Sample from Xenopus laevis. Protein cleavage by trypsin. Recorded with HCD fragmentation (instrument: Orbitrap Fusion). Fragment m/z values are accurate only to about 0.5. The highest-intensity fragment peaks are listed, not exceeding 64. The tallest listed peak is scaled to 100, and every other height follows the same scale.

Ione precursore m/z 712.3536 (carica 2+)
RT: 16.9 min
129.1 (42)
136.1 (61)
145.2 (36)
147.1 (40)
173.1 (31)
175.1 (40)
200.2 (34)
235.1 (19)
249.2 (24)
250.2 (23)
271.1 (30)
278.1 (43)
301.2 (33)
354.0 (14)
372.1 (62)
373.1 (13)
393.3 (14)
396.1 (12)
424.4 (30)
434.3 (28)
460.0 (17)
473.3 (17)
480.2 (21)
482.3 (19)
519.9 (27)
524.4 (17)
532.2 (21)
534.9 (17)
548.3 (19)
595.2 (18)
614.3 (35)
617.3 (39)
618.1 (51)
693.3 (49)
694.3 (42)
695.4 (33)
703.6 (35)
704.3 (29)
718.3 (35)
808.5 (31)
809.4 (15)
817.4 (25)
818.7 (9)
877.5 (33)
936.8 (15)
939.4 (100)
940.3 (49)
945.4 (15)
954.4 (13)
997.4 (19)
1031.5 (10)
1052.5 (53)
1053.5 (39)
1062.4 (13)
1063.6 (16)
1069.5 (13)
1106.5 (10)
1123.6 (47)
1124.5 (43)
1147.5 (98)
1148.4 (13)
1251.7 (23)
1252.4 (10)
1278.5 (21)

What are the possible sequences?
TAQAIMDFNKER 0.99

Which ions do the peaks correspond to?
a(2) at 145.2 | b(2) at 173.1 | y(1) at 175.1 | b(3) at 301.2 | b(4) at 372.1 | b(4) isotope at 373.1 | y(5) at 693.3 | precursor-H2O 2+ at 703.6 | y(6) at 808.5 | y(6) isotope at 809.4 | y(7) at 939.4 | y(7) isotope at 940.3 | y(8) at 1052.5 | y(8) isotope at 1053.5 | y(9)-NH3 at 1106.5 | y(9) at 1123.6 | y(10) at 1251.7

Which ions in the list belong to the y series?
y1, y5, y6, y7, y8, y9 and y10.

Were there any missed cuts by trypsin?
1 found, after K10.

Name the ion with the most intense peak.
The peak at m/z 939.4 belongs to y(7), i.e. the last 7 residues (MDFNKER), charge 1+.